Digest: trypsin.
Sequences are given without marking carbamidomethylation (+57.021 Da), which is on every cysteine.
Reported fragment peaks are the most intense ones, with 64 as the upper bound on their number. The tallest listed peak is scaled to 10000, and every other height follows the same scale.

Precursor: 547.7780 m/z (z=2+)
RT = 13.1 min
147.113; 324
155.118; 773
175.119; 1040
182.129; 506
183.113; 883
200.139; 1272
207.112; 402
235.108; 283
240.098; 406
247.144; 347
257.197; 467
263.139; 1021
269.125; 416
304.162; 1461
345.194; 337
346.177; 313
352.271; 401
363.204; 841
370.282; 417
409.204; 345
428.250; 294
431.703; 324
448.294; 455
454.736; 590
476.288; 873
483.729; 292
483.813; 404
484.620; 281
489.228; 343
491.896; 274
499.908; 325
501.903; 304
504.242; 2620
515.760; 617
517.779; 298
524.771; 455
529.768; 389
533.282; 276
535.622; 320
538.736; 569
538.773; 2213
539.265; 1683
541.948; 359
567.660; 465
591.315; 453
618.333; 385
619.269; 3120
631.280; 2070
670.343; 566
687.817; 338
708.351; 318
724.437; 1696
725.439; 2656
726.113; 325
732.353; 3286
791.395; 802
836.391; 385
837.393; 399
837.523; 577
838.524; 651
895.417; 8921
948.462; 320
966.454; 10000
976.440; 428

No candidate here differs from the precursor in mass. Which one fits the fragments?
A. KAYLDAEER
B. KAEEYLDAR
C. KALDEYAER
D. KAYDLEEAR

A

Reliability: 99%
Fragment assignments:
- 175.119: y1
- 182.129: b2-H2O
- 183.113: b2-NH3
- 200.139: b2
- 207.112: internal AY-CO
- 235.108: internal AY
- 304.162: y2
- 345.194: b3-H2O
- 346.177: b3-NH3
- 363.204: b3
- 448.294: a4
- 476.288: b4
- 483.729: y8^2
- 504.242: y4
- 538.773: prec-H2O^2
- 539.265: prec-NH3^2
- 591.315: b5
- 619.269: y5
- 732.353: y6
- 791.395: b7
- 895.417: y7
- 966.454: y8